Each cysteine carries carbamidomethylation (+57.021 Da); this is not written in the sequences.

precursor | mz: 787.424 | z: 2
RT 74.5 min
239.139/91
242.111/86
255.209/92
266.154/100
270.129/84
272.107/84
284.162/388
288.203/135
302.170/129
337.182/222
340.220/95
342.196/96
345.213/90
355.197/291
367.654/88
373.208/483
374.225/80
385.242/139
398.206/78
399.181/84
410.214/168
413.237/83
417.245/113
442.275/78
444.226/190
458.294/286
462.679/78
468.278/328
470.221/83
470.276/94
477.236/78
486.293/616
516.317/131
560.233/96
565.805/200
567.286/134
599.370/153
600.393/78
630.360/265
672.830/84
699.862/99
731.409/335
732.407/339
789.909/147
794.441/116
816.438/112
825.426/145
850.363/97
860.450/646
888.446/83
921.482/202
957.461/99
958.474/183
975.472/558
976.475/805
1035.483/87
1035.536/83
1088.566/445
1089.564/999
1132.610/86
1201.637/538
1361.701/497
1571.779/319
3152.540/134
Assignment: ITSALLDETNVELR, 99%
Modifications: none; Elemental formula: C67H116N18O25; Backbone bonds with an ion: 10 of 13; From protein: SAGA complex/transcription factor TFIID complex subunit Taf6 (taf6, O74462); Position in protein: 203-216; Taxon: Schizosaccharomyces pombe; Measured neutral mass: 1572.833 Da; Order not shown by the fragments: I1-S3, L13-R14
Assignments:
mz,ion
288.203,y2 +LR
417.245,y3 +E
516.317,y4 +V
630.360,y5 +N
731.409,y6 +T
860.450,y7 +E
975.472,y8 +D
1088.566,y9 +L
1201.637,y10 +L
302.170,b3 +ITS
373.208,b4 +A
486.293,b5 +L
599.370,b6 +L
957.461,y8-18
284.162,b3-18
355.197,b4-18
468.278,b5-18
825.426,b8-18
345.213,a4
458.294,a5
385.242,int. SALL
413.237,int. ALLD

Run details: The sample was sourced from Schizosaccharomyces pombe 927. Protease used: trypsin. Spectra were acquired on timsTOF Pro.